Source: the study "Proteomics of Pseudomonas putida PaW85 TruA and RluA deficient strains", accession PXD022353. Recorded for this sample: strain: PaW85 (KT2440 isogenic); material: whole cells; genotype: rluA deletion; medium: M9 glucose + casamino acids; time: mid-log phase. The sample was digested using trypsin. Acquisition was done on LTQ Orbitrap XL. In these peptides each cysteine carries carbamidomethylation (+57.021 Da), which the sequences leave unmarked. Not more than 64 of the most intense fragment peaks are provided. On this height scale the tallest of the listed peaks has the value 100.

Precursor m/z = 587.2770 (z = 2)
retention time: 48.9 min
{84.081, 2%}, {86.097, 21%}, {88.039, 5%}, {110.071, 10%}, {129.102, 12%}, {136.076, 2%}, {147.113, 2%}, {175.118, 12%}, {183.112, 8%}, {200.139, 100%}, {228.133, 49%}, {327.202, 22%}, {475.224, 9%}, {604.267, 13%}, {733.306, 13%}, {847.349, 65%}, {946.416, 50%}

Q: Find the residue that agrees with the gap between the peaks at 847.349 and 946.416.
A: Gap: 99.067 | Match: valine (V) | Residue mass: 99.068

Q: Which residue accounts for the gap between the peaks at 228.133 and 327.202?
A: Measured gap 99.069 versus residue mass 99.068: a match to valine (V).

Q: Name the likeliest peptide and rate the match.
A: NLVNEEGNER (confidence 99%)

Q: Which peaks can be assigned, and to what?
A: 86.097 [L/I immonium], 175.118 [y1], 200.139 [a2], 228.133 [b2], 327.202 [b3], 475.224 [y4], 604.267 [y5], 733.306 [y6], 847.349 [y7], 946.416 [y8]

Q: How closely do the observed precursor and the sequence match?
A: The expected m/z is 587.2784, making the error -2.3 ppm.

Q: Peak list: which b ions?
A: b2 and b3.

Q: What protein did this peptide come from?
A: Iron-sulfur cluster insertion protein ErpA (erpA, Q88QQ5), residues 23 to 32.

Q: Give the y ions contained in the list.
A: y1, y4, y5, y6, y7 and y8.